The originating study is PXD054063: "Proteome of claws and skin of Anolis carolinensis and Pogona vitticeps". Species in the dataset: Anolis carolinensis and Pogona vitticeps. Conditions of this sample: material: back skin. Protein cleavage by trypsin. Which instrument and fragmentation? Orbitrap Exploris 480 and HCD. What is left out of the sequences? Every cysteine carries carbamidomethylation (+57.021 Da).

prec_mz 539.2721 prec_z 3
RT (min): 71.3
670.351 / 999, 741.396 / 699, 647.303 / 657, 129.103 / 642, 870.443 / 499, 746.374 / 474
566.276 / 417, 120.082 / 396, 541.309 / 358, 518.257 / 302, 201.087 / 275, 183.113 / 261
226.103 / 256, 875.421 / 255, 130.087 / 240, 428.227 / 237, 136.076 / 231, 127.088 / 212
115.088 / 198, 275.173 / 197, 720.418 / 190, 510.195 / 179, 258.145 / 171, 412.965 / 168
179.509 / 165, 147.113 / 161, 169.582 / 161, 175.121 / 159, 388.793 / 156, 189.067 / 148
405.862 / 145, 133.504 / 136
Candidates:
1) [Carbamyl]-VRELEAEVENEQK | 85%
Formula: C66H110N20O27
Calculated monoisotopic mass: 1614.7849 Da
Error: +5.9 ppm
Matched intensity: 65%
Bond coverage: 9 of 12
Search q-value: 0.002
Precursor neutral mass: 1614.794 Da
Peaks accounted for: 147.113 (y(1)) | 275.173 (y(2)) | 518.257 (y(4)) | 647.303 (y(5)) | 746.374 (y(6)) | 875.421 (y(7)) | 428.227 (b(3)) | 541.309 (b(4)) | 670.351 (b(5)) | 741.396 (b(6)) | 870.443 (b(7)) | 129.103 (y(1)-H2O) | 130.087 (y(1)-NH3) | 258.145 (y(2)-NH3) | 115.088 (a(1)) | 201.087 (int(EA))